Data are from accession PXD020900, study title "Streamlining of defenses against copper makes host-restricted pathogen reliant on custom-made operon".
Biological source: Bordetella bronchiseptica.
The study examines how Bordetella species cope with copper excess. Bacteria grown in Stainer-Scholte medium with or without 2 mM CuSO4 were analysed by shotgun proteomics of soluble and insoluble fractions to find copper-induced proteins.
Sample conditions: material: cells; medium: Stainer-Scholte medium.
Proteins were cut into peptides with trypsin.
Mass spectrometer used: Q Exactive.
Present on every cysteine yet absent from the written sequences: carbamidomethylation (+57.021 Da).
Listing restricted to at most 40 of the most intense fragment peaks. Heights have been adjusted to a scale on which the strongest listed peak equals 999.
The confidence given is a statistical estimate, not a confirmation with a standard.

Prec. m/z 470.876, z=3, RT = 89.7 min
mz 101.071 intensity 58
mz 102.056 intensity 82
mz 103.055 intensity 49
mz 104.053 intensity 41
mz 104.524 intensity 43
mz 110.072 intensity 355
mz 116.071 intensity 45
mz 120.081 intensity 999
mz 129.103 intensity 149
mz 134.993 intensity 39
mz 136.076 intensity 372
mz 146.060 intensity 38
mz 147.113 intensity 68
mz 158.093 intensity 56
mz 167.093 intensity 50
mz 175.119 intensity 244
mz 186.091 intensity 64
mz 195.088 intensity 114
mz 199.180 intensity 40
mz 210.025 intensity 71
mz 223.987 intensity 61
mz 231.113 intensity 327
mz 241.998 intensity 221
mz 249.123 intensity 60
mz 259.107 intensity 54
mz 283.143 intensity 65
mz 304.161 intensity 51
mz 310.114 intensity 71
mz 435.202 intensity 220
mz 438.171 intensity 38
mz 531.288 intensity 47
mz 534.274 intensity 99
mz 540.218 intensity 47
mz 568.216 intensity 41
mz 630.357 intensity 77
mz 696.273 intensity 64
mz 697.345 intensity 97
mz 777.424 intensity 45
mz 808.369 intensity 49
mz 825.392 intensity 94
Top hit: EFDGHQYVMER
Match confidence: high
Next best: nothing close
PTMs: none
Calculated monoisotopic mass: 1409.6034 Da
Intensity explained: 69%
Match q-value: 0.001
Species: Bordetella bronchiseptica
Measured neutral mass: 1409.606 Da
Order not shown by the fragments: E1-H5
Peaks accounted for: 101.071 Q immonium; 102.056 a1; 104.053 M immonium; 110.072 H immonium; 120.081 F immonium; 136.076 Y immonium; 158.093 y1-NH3; 167.093 internal GH-CO; 175.119 y1; 195.088 internal GH; 249.123 a2; 259.107 b2-H2O; 304.161 y2; 310.114 internal DGH; 435.202 y3; 438.171 internal DGHQ; 534.274 y4; 568.216 b5-H2O; 696.273 b6-H2O; 697.345 y5; 808.369 y6-NH3; 825.392 y6